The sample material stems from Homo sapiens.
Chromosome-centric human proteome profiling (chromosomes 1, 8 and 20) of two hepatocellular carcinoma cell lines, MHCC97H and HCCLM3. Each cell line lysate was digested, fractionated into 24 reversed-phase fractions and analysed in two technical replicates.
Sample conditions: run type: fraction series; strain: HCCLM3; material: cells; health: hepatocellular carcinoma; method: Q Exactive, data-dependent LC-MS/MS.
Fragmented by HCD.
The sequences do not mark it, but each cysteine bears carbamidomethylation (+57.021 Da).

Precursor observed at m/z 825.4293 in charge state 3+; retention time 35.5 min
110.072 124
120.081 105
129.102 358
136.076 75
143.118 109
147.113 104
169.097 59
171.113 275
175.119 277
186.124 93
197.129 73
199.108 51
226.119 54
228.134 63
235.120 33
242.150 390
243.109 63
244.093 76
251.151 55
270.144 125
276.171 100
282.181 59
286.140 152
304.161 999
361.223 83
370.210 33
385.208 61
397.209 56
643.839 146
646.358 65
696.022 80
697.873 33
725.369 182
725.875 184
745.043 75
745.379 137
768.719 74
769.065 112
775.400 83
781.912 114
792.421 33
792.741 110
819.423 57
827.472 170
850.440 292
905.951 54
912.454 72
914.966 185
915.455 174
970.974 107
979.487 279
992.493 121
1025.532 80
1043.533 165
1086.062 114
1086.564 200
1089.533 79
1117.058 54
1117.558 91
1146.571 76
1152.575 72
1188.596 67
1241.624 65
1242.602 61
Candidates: {"VAAFKEEHIYPTIIGTERDER": "99%"}
Formula: C110H172N30O35 | Share of listed intensity explained: 67% | Bond coverage: 11 of 20 | Taxon: Homo sapiens | Measured neutral mass: 2473.266 Da
Fragment matches: 175.119 = y1, 304.161 = y2, 643.839 = y11^2+, 725.369 = y12^2+, 781.912 = y13^2+, 850.440 = y14^2+, 914.966 = y15^2+, 979.487 = y16^2+, 1043.533 = y17^2+, 1117.058 = y18^2+, 745.043 = y18^3+, 1152.575 = y19^2+, 171.113 = b2, 242.150 = b3, 646.358 = b6, 775.400 = b7, 912.454 = b8, 1025.532 = b9, 1188.596 = b10, 1086.062 = b19^2+, 905.951 = y15-H2O^2+, 970.974 = y16-NH3^2+, 143.118 = a2, 819.423 = parent-H2O^3+, 199.108 = int. PT, 251.151 = int. HI, 276.171 = int. FK, 110.072 = Imm-H, 120.081 = Imm-F, 136.076 = Imm-Y, 725.875 = y12^2+ isotope, 745.379 = y18^3+ isotope, 1086.564 = b19^2+ isotope, 1117.558 = y18^2+ isotope